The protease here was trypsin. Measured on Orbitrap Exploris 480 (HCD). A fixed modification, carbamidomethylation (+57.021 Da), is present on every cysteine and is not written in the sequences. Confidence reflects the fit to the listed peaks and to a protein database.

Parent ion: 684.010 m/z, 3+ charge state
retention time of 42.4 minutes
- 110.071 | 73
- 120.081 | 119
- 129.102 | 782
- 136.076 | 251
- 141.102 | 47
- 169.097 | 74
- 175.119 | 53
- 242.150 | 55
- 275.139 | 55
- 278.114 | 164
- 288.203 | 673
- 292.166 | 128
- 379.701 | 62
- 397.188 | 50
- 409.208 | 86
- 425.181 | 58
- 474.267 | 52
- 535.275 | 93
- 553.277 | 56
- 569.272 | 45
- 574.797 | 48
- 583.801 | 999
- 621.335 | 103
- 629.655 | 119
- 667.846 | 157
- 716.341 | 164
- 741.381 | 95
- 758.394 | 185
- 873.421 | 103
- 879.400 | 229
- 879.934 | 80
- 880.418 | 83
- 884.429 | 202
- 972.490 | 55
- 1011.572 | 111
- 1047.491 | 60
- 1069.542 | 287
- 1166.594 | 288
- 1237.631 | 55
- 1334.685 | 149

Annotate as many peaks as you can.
{"imm(H)": 110.071, "imm(F)": 120.081, "imm(Y)": 136.076, "internal PA-CO": 141.102, "internal PA": 169.097, "y1+": 175.119, "b2-NH3+": 275.139, "internal GGY": 278.114, "y2+": 288.203, "b2+": 292.166, "y6++": 379.701, "internal PPVD": 409.208, "internal GGYF": 425.181, "y4+": 474.267, "y9++": 535.275, "b5+": 569.272, "y10-H2O++": 574.797, "y10++": 583.801, "y5+": 621.335, "y17+++": 629.655, "y12++": 667.846, "b6+": 716.341, "y13++": 741.381, "y6+": 758.394, "y7+": 873.421, "y16++": 879.934, "b8+": 884.429, "y8+": 972.490, "y9+": 1069.542, "y10+": 1166.594, "y11+": 1237.631, "y12+": 1334.685}

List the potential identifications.
YKGGYFPAPPVDHFADLR
Posterior probability: 0.99